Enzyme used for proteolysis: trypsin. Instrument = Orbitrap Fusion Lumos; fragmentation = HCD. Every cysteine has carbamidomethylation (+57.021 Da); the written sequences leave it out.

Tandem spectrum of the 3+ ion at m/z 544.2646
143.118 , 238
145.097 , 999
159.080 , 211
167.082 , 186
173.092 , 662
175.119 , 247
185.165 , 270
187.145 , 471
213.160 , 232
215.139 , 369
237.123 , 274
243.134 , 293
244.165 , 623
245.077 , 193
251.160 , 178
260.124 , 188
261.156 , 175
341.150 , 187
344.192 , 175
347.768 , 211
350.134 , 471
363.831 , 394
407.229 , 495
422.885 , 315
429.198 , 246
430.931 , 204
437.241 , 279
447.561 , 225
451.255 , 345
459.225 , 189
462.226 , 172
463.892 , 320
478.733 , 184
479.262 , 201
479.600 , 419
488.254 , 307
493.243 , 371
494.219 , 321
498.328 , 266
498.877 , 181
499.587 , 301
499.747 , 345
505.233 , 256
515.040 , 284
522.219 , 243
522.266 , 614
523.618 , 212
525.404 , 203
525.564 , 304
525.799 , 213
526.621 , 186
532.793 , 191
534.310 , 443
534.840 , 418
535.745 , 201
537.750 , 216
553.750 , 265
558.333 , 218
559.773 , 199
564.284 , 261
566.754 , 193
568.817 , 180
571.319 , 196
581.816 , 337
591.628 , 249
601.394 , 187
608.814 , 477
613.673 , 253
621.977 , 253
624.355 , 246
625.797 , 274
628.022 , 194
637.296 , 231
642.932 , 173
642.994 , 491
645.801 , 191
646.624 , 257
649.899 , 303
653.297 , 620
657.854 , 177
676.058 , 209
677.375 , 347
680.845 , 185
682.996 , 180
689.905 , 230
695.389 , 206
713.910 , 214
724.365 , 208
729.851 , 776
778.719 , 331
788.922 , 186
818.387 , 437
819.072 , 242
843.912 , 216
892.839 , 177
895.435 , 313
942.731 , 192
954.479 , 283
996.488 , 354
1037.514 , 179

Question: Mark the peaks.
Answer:
145.097  a(2)
729.851  y(11)^2
173.092  b(2)
244.165  y(2)
653.297  y(5)
407.229  y(3)
350.134  SDF internal
996.488  y(7)
895.435  y(6)
505.233  y(4)-NH3
522.219  b(5)
260.124  b(3)

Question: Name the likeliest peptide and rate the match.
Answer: TASDFITK[GG]MDYPK
Assignment confidence: 0.99

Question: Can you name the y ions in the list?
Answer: y2, y3, y5, y6, y7 and y11.